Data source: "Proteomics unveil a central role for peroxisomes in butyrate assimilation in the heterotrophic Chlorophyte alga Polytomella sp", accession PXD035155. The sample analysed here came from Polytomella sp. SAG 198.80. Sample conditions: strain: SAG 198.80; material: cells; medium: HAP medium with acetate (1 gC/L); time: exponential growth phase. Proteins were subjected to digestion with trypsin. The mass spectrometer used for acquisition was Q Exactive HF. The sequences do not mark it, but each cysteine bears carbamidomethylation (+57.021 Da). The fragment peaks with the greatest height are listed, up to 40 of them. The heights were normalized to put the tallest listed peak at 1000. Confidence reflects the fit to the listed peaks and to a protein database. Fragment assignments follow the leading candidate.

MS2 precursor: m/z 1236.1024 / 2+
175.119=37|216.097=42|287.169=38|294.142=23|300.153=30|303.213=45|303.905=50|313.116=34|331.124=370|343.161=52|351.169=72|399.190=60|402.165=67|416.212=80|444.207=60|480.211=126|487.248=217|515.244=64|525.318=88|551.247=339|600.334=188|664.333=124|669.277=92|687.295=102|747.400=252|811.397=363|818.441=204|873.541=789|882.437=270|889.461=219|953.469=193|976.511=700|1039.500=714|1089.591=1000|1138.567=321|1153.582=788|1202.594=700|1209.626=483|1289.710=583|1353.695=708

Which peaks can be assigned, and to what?
216.097 = b2, 287.169 = y3-CH4SO, 300.153 = internal-DLA, 313.116 = b3-H2O, 331.124 = b3, 343.161 = internal-NDL, 351.169 = y3, 416.212 = a4, 444.207 = b4, 480.211 = y4, 487.248 = a5, 515.244 = b5, 551.247 = y5, 600.334 = y6-CH4SO, 664.333 = y6, 669.277 = b7-H2O, 687.295 = b7, 747.400 = y7-CH4SO, 811.397 = y7, 818.441 = y8-CH4SO, 882.437 = y8, 953.469 = y9, 976.511 = y10-CH4SO, 1089.591 = y11-CH4SO, 1153.582 = y11, 1289.710 = y13-CH4SO, 1353.695 = y13

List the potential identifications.
TNDLAGDGTTTATVLSAAFIAEGM(ox)K
Certainty: 99%
Alternatives: none in contention

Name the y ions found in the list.
y3, y4, y5, y6, y7, y8, y9, y11 and y13.